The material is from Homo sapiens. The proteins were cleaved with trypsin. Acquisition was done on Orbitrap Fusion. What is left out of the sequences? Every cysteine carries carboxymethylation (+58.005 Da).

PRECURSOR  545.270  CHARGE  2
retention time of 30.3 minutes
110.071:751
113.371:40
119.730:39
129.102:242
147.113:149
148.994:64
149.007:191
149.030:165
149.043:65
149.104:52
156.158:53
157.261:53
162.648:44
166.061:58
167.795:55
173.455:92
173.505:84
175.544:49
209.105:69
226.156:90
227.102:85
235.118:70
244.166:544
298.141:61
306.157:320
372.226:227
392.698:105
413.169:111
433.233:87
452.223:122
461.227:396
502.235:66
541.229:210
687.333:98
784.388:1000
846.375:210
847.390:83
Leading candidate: PAHPEADGAPK 99%
Chemical formula: C47H72N14O16
Theoretical neutral mass: 1088.5251 Da
Share of listed intensity explained: 78%
Backbone bonds with an ion: 6 of 10
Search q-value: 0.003
From protein: A-kinase anchor protein 17A (AKAP17A, Q02040)
Species: Homo sapiens
Precursor neutral mass: 1088.525 Da
Termini: one end was not made by the enzyme
Fragment ions: 110.071 immonium H | 129.102 y1-H2O | 147.113 y1 | 209.105 internal AH | 226.156 y2-H2O | 227.102 internal PE | 235.118 internal HP | 244.166 y2 | 298.141 internal PEA | 306.157 b3 | 372.226 y4 | 392.698 y8++ | 413.169 internal PEAD | 452.223 y9-H2O++ | 461.227 y9++ | 541.229 internal PEADGA | 687.333 y7 | 784.388 y8 | 846.375 b9